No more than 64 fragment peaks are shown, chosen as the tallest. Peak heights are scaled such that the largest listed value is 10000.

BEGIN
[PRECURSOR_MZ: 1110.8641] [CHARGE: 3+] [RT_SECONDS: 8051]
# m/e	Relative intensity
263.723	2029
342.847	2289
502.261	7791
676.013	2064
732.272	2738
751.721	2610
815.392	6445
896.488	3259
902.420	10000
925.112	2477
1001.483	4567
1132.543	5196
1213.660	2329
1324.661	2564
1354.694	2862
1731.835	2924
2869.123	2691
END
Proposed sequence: ESIPKELWELEPDSPDGYIMVSPTDPETR
Match probability: 60%
Could also be: something else (40%)
Measured neutral mass: 3329.570 Da
Fragment annotation: 502.261 y4 | 815.392 y7 | 902.420 y8 | 1001.483 y9 | 1132.543 y10 | 1354.694 b11

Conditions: Species in the dataset: Leishmania tarentolae and Trypanosoma cruzi cruzi. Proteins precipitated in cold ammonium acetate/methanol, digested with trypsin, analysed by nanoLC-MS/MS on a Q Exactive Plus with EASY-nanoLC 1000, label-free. Cleavage enzyme: trypsin.